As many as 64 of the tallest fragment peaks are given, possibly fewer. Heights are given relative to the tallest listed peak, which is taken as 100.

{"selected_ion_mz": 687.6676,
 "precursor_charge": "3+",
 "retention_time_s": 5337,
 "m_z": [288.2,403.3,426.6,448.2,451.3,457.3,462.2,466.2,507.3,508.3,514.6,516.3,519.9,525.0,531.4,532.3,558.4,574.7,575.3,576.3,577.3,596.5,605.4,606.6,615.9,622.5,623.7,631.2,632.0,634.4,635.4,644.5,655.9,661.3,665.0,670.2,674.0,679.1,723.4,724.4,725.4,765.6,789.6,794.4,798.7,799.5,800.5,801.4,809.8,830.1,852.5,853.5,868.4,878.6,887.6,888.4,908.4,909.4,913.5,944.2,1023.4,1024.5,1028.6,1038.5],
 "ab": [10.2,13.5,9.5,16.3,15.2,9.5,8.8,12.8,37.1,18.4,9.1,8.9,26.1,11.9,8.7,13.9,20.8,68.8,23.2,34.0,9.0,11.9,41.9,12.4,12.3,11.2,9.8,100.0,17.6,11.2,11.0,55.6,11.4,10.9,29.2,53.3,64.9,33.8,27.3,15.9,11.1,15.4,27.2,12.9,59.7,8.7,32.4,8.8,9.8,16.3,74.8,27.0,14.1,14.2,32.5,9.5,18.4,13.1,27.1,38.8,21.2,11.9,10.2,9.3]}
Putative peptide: [TMTpro]-TGLFEWDNDFEDIR [0.99]
Mods: a TMTpro tag on the N-terminus
Elemental formula: C87[13C]7H134N20[15N]2O30
Monoisotopic mass: 2059.9812 Da
Mass error: -0.1 ppm
Share of listed intensity explained: 37%
Bonds covered: 10 of 13
Species: Homo sapiens
Measured neutral mass: 2059.981 Da
Stretches of unproven order: T1-L3, D9-F10
Assignments:
y2: 288.2
y3: 403.3
y4: 532.3
b3-H2O: 558.4
b3: 576.3
y9++: 605.4
b8++: 634.4
y10++: 670.2
b4: 723.4
b4 isotope: 724.4
b10++: 765.6
y6: 794.4
b11++: 830.1
b5: 852.5
b5 isotope: 853.5
b12++: 887.6
y7: 908.4
y7 isotope: 909.4
b13++: 944.2
y8: 1023.4
y8 isotope: 1024.5
b6: 1038.5

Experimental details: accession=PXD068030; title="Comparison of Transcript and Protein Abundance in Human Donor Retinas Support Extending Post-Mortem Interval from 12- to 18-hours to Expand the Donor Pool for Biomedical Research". The sample derives from Homo sapiens. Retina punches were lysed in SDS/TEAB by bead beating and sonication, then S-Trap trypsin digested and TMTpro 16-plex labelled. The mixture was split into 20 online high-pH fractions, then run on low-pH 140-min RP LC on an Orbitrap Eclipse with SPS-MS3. The enzyme used for digestion was trypsin. Instrument: Orbitrap Eclipse, CID. MS2 resolution: low (0.5 m/z tolerance).